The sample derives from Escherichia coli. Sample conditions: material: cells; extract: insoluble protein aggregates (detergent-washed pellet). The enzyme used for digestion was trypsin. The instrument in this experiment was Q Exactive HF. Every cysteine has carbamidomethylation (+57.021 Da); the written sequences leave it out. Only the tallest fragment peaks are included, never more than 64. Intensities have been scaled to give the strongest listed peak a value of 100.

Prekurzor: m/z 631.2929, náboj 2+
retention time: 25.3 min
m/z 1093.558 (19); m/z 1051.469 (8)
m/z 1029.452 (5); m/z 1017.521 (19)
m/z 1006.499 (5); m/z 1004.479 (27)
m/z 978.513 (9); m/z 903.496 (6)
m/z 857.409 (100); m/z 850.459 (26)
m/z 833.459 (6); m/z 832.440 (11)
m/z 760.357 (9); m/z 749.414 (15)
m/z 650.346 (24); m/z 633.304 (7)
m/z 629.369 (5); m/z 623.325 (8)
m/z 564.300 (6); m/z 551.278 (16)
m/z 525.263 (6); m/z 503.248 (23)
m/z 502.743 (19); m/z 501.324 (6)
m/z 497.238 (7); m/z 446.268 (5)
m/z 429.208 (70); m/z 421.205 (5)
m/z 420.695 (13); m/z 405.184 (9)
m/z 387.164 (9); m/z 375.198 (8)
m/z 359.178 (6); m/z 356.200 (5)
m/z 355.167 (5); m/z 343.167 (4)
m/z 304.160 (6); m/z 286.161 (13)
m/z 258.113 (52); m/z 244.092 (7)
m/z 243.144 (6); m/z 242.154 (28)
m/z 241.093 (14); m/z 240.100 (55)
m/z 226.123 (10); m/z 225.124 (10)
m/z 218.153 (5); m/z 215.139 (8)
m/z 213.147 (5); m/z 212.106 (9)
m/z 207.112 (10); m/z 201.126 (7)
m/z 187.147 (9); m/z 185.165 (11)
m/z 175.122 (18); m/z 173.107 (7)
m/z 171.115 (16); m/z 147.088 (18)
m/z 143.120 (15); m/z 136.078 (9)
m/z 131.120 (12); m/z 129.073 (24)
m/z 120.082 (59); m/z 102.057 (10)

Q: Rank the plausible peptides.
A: {"EQFPQEQAER": "99%"}

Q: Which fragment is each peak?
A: a_1 = 102.057, imm. F = 120.082, y_1 = 175.122, b_2-H2O = 240.100, y_2 = 304.160, y_3 = 375.198, b_3-H2O = 387.164, y_7-NH3++ = 420.695, y_7++ = 429.208, y_8++ = 502.743, y_8++ isotope = 503.248, y_6 = 760.357, y_7 = 857.409, y_8 = 1004.479

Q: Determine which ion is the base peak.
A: m/z 857.409: y_7, the last 7 residues (PQEQAER), charge 1+.

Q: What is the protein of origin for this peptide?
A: Serine/threonine kinase YeaG (yeaG, P0ACY5), residues 457 to 466.

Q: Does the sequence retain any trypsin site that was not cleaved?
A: None.